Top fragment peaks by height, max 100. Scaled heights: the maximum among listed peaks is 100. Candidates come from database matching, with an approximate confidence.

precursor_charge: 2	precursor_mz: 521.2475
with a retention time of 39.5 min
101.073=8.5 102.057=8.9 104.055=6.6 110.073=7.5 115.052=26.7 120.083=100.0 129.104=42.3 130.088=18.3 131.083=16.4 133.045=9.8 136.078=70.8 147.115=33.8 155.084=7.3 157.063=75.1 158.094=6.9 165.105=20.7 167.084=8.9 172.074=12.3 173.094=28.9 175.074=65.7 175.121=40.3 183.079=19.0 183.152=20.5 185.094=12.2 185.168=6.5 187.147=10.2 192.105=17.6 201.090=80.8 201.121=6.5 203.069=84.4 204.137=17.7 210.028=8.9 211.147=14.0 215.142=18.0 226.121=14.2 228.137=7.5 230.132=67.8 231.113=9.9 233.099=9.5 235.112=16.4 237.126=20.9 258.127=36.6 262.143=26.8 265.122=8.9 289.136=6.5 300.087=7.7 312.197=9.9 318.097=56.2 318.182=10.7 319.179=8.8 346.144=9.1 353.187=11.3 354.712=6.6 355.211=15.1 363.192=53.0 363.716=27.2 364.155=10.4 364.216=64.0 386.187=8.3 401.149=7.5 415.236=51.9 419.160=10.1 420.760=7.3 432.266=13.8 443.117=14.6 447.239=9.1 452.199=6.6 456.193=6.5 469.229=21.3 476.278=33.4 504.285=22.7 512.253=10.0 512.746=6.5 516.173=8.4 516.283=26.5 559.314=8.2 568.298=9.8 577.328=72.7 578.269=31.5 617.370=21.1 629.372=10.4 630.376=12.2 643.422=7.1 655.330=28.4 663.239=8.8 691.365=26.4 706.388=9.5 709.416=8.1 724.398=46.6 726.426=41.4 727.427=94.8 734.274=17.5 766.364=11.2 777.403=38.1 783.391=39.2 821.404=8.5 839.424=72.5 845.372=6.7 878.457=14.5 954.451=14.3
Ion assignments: imm. F 120.083 | y1-H2O+ 129.104 | y1-NH3+ 130.088 | y1+ 147.115 | a2+ 175.074 | b2+ 203.069 | y4-NH3++ 230.132 | y2+ 262.143 | b3-H2O+ 300.087 | b3+ 318.097 | internal DFT-H2O 346.144 | y3+ 363.192 | internal DFT 364.155 | y4+ 476.278 | y5-H2O+ 559.314 | y5+ 577.328 | y6-H2O+ 706.388 | y6+ 724.398 | y7+ 839.424 | y8+ 954.451
Candidates:
1. SDDFTLTDK [0.99]
PTMs: none; Calculated mass: 1040.4662 Da; Matched intensity: 35%; Cleavages seen: 8 of 8; Neutral mass: 1040.480 Da; Residues the ladder does not order: none
Probable co-eluting peptide: EALPLTPNGK, 2+, precursor 520.30. Ions: b2+ 201.090 | y2+ 204.137 | y3+ 318.182 | y4+ 415.236 | y5+ 516.283 | y6+ 629.372 | y7+ 726.426

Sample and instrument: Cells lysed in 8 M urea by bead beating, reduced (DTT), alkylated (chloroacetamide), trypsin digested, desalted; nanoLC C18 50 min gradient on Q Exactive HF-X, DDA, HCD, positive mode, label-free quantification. Recorded for this sample: material: bacterial cells; medium: meat simulation medium; time: exponential growth phase. Proteins were subjected to digestion with trypsin. Note that the data were acquired on Q Exactive HF-X with HCD fragmentation.